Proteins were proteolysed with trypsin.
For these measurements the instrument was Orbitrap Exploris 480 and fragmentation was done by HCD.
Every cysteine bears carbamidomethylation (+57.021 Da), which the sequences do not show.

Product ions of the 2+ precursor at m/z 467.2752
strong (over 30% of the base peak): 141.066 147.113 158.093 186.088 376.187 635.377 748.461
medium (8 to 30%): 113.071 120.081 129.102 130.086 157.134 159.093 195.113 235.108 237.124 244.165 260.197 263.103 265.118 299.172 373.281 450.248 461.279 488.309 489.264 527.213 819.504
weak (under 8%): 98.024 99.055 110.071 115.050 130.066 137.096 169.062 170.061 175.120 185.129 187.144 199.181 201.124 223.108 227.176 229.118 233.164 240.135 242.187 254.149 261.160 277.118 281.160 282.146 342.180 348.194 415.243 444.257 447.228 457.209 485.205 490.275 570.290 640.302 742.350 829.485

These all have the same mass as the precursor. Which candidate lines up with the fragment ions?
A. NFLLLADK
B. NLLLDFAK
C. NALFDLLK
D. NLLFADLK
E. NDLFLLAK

Choice C (NALFDLLK). Match counts for b and y ions: 2 for A, 2 for B, 9 for C, 3 for D and 2 for E.

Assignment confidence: very high, 99%
Labelled peaks: 120.081 (Imm-F), 129.102 (y_1-H2O+), 130.086 (y_1-NH3+), 147.113 (y_1+), 157.134 (AL-CO internal), 158.093 (a_2+), 169.062 (b_2-NH3+), 185.129 (AL internal), 186.088 (b_2+), 199.181 (LL-CO internal), 201.124 (DL-CO internal), 227.176 (LL internal), 229.118 (DL internal), 233.164 (LF-CO internal), 235.108 (FD-CO internal), 242.187 (y_2-H2O+), 260.197 (y_2+), 261.160 (LF internal), 263.103 (FD internal), 281.160 (b_3-H2O+), 282.146 (b_3-NH3+), 299.172 (b_3+), 373.281 (y_3+), 376.187 (LFD internal), 447.228 (ALFD internal), 488.309 (y_4+), 635.377 (y_5+), 748.461 (y_6+), 819.504 (y_7+)